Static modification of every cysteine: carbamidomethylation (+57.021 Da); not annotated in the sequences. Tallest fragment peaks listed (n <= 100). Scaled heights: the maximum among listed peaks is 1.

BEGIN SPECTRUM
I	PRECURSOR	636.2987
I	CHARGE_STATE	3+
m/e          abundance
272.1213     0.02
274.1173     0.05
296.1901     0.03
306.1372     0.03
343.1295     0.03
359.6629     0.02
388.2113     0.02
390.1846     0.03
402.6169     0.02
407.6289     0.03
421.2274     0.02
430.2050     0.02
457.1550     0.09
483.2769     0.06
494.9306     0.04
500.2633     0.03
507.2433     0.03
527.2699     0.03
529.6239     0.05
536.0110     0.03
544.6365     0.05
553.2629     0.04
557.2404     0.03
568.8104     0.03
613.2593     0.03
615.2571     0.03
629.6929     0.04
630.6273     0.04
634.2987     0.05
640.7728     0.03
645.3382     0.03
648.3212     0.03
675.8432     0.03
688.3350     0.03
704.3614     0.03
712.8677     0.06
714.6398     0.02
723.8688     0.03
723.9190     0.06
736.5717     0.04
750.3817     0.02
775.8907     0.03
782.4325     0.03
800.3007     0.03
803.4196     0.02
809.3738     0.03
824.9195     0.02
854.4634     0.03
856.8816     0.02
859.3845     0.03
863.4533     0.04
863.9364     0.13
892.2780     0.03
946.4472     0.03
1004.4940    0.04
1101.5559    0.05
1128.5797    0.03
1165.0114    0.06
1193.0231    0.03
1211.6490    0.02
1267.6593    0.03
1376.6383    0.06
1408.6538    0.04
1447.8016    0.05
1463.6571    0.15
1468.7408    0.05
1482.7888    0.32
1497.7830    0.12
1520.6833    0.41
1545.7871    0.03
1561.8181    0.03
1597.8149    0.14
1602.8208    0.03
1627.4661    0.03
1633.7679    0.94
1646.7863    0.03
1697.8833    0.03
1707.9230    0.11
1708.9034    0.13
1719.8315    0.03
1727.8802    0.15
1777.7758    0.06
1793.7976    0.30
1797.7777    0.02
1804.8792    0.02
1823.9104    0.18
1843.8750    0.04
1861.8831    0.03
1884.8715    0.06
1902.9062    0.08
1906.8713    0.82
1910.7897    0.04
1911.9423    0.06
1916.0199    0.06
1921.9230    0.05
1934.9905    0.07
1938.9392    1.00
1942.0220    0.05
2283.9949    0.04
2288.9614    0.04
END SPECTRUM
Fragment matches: y7++ 430.2050; y8+ 946.4472; y12+ 1376.6383; y13+ 1463.6571; y14+ 1520.6833; y15+ 1633.7679; y16+ 1793.7976; b2+ 274.1173; precursor-NH3+++ 630.6273; precursor+ 1906.8713
Best match: LCLGSEMGLSSHLQSCK
Estimated probability: 0.90
Chemical formula: C77H131N23O27S3
Precursor mass error: -0.2 ppm
Explained intensity: 35%
Cleavages seen: 7 of 16
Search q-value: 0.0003
Protein's organism: Mus musculus
Neutral mass: 1905.874 Da
Residues the ladder does not order: E6-L9, S11-K17

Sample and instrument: Derived from Mus musculus. Proteolysis was carried out with trypsin. Acquisition was done on timsTOF Pro 2. Charge deconvolution was applied to those fragments whose charge was readable.